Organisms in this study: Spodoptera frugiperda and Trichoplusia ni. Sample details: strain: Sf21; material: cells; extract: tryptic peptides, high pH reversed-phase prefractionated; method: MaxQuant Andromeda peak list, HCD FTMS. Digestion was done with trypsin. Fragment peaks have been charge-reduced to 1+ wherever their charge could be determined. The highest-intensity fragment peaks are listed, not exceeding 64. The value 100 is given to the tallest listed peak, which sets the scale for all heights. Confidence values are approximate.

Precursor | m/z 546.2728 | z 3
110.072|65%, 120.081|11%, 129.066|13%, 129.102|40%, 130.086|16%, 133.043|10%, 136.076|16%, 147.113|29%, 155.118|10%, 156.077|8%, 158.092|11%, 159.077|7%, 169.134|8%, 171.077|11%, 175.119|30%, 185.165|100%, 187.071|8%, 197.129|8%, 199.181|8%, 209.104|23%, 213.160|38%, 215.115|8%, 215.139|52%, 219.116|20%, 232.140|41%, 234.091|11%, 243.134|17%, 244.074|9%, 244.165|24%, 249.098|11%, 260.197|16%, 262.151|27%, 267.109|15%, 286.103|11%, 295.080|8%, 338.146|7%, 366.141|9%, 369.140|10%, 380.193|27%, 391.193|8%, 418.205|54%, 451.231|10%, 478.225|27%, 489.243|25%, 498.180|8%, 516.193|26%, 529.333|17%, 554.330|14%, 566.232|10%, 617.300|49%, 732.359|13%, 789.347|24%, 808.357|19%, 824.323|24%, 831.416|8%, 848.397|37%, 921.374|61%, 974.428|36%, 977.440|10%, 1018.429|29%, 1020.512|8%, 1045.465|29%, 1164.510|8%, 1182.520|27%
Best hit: VLLEHAGQGDAGAGEGR (99%)
Mods: none | Monoisotopic mass: 1635.7965 Da | Mass error: +0.0 ppm | Explained intensity: 54% | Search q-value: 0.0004 | Order not fixed by the main ion series: V1-L2, L3-E4, G7-Q8, G9-D10, A11-G12, G14-E15
Peaks accounted for:
| m/z | ion |
|---|---|
| 175.119 | y1+ |
| 232.140 | y2+ |
| 418.205 | y4+ |
| 489.243 | y5+ |
| 617.300 | y7+ |
| 789.347 | y9+ |
| 974.428 | y11+ |
| 1045.465 | y12+ |
| 1182.520 | y13+ |
| 213.160 | b2+ |
| 1020.512 | b10+ |
| 158.092 | y1-NH3+ |
| 215.115 | y2-NH3+ |
| 1164.510 | y13-H2O+ |
| 185.165 | a2+ |
| 129.066 | internal AG |
| 159.077 | internal DA-CO |
| 187.071 | internal DA |
| 209.104 | internal HA |
| 215.139 | internal LE-CO |
| 243.134 | internal LE |
| 249.098 | internal EH-H2O |
| 267.109 | internal EH |
| 338.146 | internal EHA |
| 380.193 | internal LEH |
| 451.231 | internal LEHA |
| 110.072 | Imm-H |